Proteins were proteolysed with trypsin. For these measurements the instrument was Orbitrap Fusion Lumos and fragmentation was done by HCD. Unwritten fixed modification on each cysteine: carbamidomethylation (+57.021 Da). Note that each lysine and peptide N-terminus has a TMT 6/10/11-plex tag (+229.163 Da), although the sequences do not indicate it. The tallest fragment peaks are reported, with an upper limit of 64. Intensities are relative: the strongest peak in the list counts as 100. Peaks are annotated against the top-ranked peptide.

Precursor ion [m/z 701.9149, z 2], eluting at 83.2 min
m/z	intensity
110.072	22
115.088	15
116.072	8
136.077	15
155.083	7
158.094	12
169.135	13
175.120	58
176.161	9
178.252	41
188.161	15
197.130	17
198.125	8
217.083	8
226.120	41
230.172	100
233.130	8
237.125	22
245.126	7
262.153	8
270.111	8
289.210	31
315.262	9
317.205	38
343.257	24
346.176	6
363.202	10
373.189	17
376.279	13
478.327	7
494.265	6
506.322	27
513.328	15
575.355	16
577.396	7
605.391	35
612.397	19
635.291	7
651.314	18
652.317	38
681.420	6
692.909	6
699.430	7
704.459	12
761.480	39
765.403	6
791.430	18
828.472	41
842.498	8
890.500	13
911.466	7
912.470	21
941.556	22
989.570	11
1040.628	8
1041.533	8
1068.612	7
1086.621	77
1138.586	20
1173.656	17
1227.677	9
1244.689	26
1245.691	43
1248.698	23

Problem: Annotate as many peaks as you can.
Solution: y1 +R at 175.120, y2 +S at 262.153, y3 +T at 363.202, y5 +LV at 575.355, y7 +SE at 791.430, y8 +V at 890.500, y9 +V at 989.570, y10 +P at 1086.621, b1 +S at 317.205, b3 +PV at 513.328, b4 +V at 612.397, b5 +S at 699.430, b6 +E at 828.472, b7 +L at 941.556, b8 +V at 1040.628, y1-NH3 at 158.094, y2-NH3 at 245.126, y3-NH3 at 346.176, y10-H2O at 1068.612, b5-H2O at 681.420, a1 at 289.210, precursor-H2O++ at 692.909, whole tag at 230.172

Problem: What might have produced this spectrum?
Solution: SPVVSELVTSR (99%)

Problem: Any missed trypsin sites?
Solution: No.

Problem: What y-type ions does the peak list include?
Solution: y1, y2, y3, y5, y7, y8, y9 and y10.

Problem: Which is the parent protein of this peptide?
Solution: Methyl-accepting chemotaxis sensory transducer (Dhaf_3136, B8G098), residues 136 to 146.